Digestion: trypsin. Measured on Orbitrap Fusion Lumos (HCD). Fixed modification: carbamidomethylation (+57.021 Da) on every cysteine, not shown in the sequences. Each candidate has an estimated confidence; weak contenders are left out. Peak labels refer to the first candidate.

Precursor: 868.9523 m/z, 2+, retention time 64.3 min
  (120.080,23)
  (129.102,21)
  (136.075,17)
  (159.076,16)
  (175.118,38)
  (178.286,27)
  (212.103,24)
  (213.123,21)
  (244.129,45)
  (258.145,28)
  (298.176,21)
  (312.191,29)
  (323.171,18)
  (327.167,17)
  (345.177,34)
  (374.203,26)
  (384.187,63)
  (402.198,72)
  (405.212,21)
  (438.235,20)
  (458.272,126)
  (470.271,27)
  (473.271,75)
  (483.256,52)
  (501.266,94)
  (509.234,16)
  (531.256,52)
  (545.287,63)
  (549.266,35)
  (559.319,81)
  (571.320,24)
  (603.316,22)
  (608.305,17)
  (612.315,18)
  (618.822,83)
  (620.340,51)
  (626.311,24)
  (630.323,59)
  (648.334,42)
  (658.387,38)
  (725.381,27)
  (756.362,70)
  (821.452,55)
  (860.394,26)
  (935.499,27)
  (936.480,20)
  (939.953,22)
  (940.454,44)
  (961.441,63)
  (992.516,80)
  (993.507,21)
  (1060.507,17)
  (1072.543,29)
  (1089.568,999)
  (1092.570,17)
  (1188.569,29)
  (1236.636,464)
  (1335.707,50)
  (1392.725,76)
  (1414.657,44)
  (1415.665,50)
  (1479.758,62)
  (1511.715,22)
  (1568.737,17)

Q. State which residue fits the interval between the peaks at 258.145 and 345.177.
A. The distance between the peaks is 87.032, which fits the residue mass of serine (S), 87.032.

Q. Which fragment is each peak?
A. 175.118 [y1 +R]; 458.272 [y4 +PVS]; 559.319 [y5 +T]; 658.387 [y6 +V]; 821.452 [y7 +Y]; 935.499 [y8 +N]; 992.516 [y9 +G]; 1089.568 [y10 +P]; 545.287 [y10^2+]; 1236.636 [y11 +F]; 618.822 [y11^2+]; 1335.707 [y12 +V]; 1392.725 [y13 +G]; 1479.758 [y14 +S]; 159.076 [b2 +TG]; 258.145 [b3 +V]; 345.177 [b4 +S]; 402.198 [b5 +G]; 501.266 [b6 +V]; 648.334 [b7 +F]; 1072.543 [y10-NH3]; 327.167 [b4-H2O]; 384.187 [b5-H2O]; 483.256 [b6-H2O]; 630.323 [b7-H2O]; 374.203 [a5]; 473.271 [a6]; 620.340 [a7]; 244.129 [int GVS]; 298.176 [int VTP]; 531.256 [int PGNYV]; 120.080 [Imm-F]; 136.075 [Imm-Y]

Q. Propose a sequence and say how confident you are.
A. TGVSGVFPGNYVTPVSR
Est. probability: 99%

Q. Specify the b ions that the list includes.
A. b2, b3, b4, b5, b6 and b7.

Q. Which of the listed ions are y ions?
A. y1, y4, y5, y6, y7, y8, y9, y10, y11, y12, y13 and y14.

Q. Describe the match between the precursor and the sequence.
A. That is an error of +0.4 ppm, since the calculated m/z is 868.9519.